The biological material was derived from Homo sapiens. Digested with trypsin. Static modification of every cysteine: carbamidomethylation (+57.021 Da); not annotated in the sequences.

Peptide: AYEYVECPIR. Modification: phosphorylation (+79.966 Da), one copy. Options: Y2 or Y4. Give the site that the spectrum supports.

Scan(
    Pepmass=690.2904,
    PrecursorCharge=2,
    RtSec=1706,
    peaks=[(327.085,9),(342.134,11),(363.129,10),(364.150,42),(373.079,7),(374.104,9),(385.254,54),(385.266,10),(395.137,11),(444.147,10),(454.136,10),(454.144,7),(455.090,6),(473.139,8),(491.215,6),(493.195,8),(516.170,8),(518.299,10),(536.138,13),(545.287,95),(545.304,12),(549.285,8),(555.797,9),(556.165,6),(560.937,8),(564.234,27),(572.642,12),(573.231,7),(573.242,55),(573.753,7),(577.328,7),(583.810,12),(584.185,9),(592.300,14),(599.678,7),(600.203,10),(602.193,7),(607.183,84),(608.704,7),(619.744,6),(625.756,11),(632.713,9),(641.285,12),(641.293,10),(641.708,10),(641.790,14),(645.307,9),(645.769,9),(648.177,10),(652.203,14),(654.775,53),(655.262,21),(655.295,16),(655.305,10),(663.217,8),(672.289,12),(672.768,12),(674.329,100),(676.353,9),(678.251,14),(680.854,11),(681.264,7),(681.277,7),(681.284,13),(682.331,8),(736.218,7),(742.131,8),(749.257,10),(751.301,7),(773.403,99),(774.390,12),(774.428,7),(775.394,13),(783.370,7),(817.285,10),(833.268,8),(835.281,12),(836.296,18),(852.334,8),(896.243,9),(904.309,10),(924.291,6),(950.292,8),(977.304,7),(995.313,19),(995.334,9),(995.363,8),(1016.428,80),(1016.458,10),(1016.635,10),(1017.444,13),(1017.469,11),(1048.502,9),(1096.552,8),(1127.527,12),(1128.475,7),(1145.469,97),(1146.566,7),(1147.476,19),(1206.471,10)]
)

Compatible with y8²⁺ at 573.242, y7 at 1016.428 and y8 at 1145.469: Y4. Not compatible: Y2. Site = Y4; peptide = AYEY[Phospho]VECPIR.

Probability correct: 0.99
Annotation: b3 (364.150); int EY[Phospho] (373.079); y3 (385.254); y4 (545.287); y8-H2O²⁺ (564.234); y8²⁺ (573.242); b4 (607.183); precursor-H3PO4²⁺ (641.293); precursor-H3PO4²⁺ M+1 (641.790); y9-H2O²⁺ (645.769); y9²⁺ (654.775); y5 (674.329); precursor-H2O²⁺ (681.284); y6 (773.403); b6-H2O (817.285); b6 (835.281); b7-H2O (977.304); b7 (995.313); y7 (1016.428); y8 (1145.469)